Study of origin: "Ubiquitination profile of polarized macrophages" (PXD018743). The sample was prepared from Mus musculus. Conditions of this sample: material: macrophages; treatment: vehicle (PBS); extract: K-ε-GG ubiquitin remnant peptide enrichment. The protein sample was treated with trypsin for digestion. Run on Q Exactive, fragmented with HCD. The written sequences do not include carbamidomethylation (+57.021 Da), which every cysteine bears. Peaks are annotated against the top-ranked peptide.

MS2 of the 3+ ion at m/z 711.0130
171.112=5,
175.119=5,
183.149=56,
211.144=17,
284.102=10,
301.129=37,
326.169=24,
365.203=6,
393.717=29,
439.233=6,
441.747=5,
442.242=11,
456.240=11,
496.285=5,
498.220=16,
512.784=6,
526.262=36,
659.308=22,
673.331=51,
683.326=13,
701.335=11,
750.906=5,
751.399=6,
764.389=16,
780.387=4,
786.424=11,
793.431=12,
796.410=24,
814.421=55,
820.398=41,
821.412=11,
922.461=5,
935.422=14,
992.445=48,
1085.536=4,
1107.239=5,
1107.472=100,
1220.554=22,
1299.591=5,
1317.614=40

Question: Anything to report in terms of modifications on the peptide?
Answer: Yes, it has a diglycine remnant of ubiquitin on K4.

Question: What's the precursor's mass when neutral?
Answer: First m/z − 1.00728, then × 3: 2130.017 Da.

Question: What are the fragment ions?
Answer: 1107.472 y9; 183.149 int IP-CO; 814.421 b6; 673.331 y5; 992.445 y8; 820.398 y6; 1317.614 y11; 301.129 b2; 526.262 y4; 326.169 int PID; 796.410 b6-H2O; 1220.554 y10; 659.308 y11++; 211.144 int IP; 498.220 int PIDGD; 935.422 y7; 683.326 b5-H2O; 456.240 b7++; 701.335 b5; 786.424 a6; 439.233 y3; 512.784 b8++; 175.119 y1; 1299.591 y11-H2O

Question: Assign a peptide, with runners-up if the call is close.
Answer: YHGK(+114.04)TIPIDGDFFSYTR [very high]

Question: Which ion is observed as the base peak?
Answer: The identity of the m/z 1107.472 peak is y9: the last 9 residues (DGDFFSYTR), charge 1+.